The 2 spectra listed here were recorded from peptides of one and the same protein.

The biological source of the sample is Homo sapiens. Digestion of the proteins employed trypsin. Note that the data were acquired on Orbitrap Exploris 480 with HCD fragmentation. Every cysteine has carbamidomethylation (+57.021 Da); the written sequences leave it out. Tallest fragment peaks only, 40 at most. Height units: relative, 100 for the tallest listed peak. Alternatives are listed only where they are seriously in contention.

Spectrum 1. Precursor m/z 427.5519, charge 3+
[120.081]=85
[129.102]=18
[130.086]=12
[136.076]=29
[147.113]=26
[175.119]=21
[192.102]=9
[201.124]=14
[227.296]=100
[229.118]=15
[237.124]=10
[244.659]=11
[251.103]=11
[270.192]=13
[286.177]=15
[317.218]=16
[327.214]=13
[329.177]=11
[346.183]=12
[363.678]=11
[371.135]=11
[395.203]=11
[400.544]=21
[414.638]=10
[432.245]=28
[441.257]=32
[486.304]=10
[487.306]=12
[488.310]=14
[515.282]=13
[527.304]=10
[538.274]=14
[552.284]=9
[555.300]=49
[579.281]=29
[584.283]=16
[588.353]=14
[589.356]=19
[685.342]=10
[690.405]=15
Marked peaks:
- 147.113: y1 +K
- 317.218: y3 +GL
- 432.245: y4 +D
- 579.281: y5 +M(ox)
- 363.678: y6 2+ +F
- 270.192: b2 +RI
- 327.214: b3 +G
- 441.257: b4 +N
- 555.300: b5 +N
- 129.102: y1-H2O
- 130.086: y1-NH3
- 515.282: y5-CH4SO
- 538.274: b5-NH3
- 685.342: b6-NH3
- 527.304: a5
- 120.081: imm. F
Best candidate: RIGNNFM(ox)DGLK 0.99

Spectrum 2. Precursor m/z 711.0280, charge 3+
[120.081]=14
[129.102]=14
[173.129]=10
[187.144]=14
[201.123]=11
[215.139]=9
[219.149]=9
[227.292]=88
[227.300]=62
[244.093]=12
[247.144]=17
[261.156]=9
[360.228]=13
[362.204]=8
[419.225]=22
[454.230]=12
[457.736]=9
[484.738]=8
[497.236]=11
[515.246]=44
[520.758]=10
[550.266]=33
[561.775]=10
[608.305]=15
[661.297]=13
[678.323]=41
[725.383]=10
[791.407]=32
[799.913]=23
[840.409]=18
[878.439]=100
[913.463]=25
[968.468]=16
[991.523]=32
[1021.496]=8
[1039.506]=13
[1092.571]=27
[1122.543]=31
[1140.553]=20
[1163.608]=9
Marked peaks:
- 261.156: y2 +NK
- 362.204: y3 +T
- 419.225: y4 +G
- 550.266: y5 +M
- 678.323: y6 +Q
- 791.407: y7 +L
- 878.439: y8 +S
- 991.523: y9 +I
- 1092.571: y10 +T
- 1163.608: y11 +A
- 515.246: b5
- 725.383: b7 +PL
- 840.409: b8 +D
- 968.468: b9 +Q
- 1039.506: b10 +A
- 1140.553: b11 +T
- 129.102: y1-H2O
- 661.297: y6-NH3
- 799.913: y15-H2O 2+
- 497.236: b5-H2O
- 1021.496: b10-H2O
- 1122.543: b11-H2O
- 173.129: int IS-CO
- 187.144: int TI-CO
- 201.123: int IS
- 215.139: int TI
- 244.093: int DQ
- 454.230: int DQPL
Best candidate: LGTDQPLDQATISLQMGTNK 0.99

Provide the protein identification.
Calponin-1 (CNN1, P51911).

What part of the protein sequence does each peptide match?
RIGNNFMDGLK (45-55), LGTDQPLDQATISLQMGTNK (193-212).

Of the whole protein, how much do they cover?
In residues: 31 of 297, or 10%.